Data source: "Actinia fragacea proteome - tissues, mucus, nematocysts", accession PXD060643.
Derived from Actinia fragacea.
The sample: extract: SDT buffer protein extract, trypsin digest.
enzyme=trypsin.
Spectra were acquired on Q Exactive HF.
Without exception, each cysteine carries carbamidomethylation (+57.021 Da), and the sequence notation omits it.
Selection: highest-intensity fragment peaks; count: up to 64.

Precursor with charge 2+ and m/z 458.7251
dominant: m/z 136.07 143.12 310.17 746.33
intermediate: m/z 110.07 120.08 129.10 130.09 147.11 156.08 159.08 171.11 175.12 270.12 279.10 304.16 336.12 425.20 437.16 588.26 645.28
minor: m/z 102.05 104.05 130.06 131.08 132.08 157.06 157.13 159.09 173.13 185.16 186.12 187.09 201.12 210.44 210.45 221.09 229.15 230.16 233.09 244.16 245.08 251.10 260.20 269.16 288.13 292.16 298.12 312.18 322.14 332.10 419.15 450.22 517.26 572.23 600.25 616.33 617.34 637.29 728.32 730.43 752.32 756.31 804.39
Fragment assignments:
y1-H2O+	129.10
y1-NH3+	130.09
int(TG-CO)	131.08
Y immonium	136.07
a2+	143.12
y1+	147.11
int(TG)	159.08
b2+	171.11
int(GY)	221.09
a3+	244.16
int(YD-CO)	251.10
int(YD)	279.10
y2-H2O+	292.16
y2+	310.17
int(TGY)	322.14
int(GYD)	336.12
y3+	425.20
int(TGYD)	437.16
y4+	588.26
y5+	645.28
y6-H2O+	728.32
y6+	746.33
b7-H2O+	752.32
Putative IDs:
- GITGYDYK: confident
Mods: none
Formula: C42H61N9O14
Bond coverage: 6 of 7
Precursor neutral mass: 915.436 Da
Residues the ladder does not order: G1-I2